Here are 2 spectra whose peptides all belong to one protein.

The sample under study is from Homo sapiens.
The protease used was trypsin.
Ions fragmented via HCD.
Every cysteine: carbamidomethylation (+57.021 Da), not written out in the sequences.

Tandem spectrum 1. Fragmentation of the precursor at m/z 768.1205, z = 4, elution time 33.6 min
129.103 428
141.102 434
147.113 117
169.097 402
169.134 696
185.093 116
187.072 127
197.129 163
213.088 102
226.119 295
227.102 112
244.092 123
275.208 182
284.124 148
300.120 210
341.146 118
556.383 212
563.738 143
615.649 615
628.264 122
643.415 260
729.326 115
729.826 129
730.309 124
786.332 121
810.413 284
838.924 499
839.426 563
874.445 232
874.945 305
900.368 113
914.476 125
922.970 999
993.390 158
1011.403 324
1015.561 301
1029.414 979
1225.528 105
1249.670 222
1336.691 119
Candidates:
* SPDPSGSSAGGQ[+0.9840]PVPAGPGESPHGWESPALKK (0.98)
Peak identities:
129.103 428 y1-H2O
141.102 434 internal PA-CO
147.113 117 y1
169.097 402 internal PA
169.134 696 internal PV-CO
185.093 116 b2
187.072 127 internal GQ[+0.9840]
197.129 163 internal PV
213.088 102 internal PD
226.119 295 internal PAG
227.102 112 internal Q[+0.9840]P
244.092 123 internal GGQ[+0.9840]
275.208 182 y2
284.124 148 internal GQ[+0.9840]P
300.120 210 b3
341.146 118 internal GGQ[+0.9840]P
556.383 212 y5
563.738 143 ?
615.649 615 y18+++
628.264 122 b7
643.415 260 y6
729.326 115 ?
729.826 129 ?
730.309 124 ?
786.332 121 b9
810.413 284 y15++
838.924 499 y16++
839.426 563 y16++ 13C
874.445 232 y17++
874.945 305 y17++ 13C
900.368 113 b11
914.476 125 ?
922.970 999 y18++
993.390 158 ?
1011.403 324 b12-H2O
1015.561 301 y9
1029.414 979 b12
1225.528 105 b14
1249.670 222 y11
1336.691 119 ?

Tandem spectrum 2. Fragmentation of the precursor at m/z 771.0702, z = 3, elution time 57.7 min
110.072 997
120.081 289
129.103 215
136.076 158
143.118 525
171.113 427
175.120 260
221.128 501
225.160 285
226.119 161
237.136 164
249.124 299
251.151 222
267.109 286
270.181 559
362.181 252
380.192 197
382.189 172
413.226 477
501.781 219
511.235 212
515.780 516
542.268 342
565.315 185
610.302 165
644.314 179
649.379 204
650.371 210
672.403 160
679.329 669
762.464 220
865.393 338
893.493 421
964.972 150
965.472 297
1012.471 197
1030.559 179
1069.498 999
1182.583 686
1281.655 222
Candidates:
* GIVLHELMHVLGFWHEHTR (0.99)
Peak identities:
110.072 997 Imm-H
120.081 289 Imm-F
129.103 215 ?
136.076 158 ?
143.118 525 a2
171.113 427 b2
175.120 260 y1
221.128 501 ?
225.160 285 ?
226.119 161 ?
237.136 164 internal HV
249.124 299 ?
251.151 222 internal LH
267.109 286 internal HE
270.181 559 b3
362.181 252 internal LHE-H2O
380.192 197 internal LHE
382.189 172 internal LMH
413.226 477 y3
501.781 219 ?
511.235 212 internal HELM
515.780 516 b9++
542.268 342 y4
565.315 185 b10++
610.302 165 ?
644.314 179 ?
649.379 204 ?
650.371 210 b12++
672.403 160 ?
679.329 669 y5
762.464 220 ?
865.393 338 ?
893.493 421 b8
964.972 150 y15++
965.472 297 y15++ 13C
1012.471 197 y7
1030.559 179 b9
1069.498 999 y8
1182.583 686 y9
1281.655 222 y10

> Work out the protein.
Astacin-like metalloendopeptidase (ASTL, Q6HA08).

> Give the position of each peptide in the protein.
GIVLHELMHVLGFWHEHTR (178-196), SPDPSGSSAGGQPVPAGPGESPHGWESPALKK (322-353).

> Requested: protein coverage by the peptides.
51 out of 431 residues (12%).